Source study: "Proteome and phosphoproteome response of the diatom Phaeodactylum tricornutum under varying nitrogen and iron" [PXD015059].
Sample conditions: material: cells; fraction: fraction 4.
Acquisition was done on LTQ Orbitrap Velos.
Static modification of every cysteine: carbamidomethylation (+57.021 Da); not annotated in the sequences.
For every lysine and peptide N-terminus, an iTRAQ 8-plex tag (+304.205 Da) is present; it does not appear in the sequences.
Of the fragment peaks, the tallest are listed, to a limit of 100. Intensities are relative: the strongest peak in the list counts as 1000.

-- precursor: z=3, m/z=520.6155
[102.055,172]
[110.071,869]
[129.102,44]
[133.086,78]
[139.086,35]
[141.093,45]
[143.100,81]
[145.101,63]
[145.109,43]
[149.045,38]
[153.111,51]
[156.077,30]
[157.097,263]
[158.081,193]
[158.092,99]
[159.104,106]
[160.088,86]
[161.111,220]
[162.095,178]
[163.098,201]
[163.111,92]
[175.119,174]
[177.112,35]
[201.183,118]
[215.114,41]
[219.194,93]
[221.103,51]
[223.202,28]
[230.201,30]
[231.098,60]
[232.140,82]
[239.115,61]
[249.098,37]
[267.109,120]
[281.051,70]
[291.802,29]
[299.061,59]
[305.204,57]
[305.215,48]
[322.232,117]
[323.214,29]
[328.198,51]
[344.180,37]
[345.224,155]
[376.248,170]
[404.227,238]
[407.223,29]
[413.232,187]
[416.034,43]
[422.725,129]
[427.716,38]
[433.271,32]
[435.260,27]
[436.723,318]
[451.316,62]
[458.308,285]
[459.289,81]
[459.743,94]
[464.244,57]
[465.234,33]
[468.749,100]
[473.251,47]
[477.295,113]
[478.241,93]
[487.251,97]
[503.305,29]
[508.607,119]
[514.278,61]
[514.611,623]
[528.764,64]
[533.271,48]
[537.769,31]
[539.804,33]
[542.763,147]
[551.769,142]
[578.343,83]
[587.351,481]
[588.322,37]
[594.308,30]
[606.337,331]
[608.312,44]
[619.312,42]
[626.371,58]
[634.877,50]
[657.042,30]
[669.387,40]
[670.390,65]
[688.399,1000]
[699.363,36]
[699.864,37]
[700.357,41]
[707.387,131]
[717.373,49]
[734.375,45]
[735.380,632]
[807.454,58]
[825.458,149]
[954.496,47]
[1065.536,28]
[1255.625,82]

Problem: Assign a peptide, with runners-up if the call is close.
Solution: ATEEHTEILGR
Certainty: firm, 99%

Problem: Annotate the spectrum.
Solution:
immonium E: 102.055
immonium H: 110.071
y1-NH3: 158.092
y1: 175.119
y2-NH3: 215.114
int(HT-H2O): 221.103
int(TE): 231.098
y2: 232.140
int(HT): 239.115
int(EH-H2O): 249.098
int(EH): 267.109
intact tag: 305.215
y3-NH3: 328.198
int(TEI): 344.180
y3: 345.224
b1: 376.248
y7-H2O 2+: 404.227
y7 2+: 413.232
b5-H2O 2+: 427.716
b5 2+: 436.723
y4: 458.308
b2-H2O: 459.289
y8-H2O 2+: 468.749
b2: 477.295
b6-H2O 2+: 478.241
b6 2+: 487.251
precursor-H2O 3+: 514.611
y9-H2O 2+: 533.271
b7-H2O 2+: 542.763
b7 2+: 551.769
a3: 578.343
y5: 587.351
b3-H2O: 588.322
b3: 606.337
b8 2+: 608.312
y6-H2O: 670.390
y6: 688.399
a4: 707.387
b4-H2O: 717.373
b4: 735.380
y7-H2O: 807.454
y7: 825.458
y8: 954.496
y9-H2O: 1065.536

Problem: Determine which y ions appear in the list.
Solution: y1, y2, y3, y4, y5, y6, y7 and y8.

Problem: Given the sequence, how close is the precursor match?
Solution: The theoretical m/z is 520.6159, which gives an error of -0.7 ppm.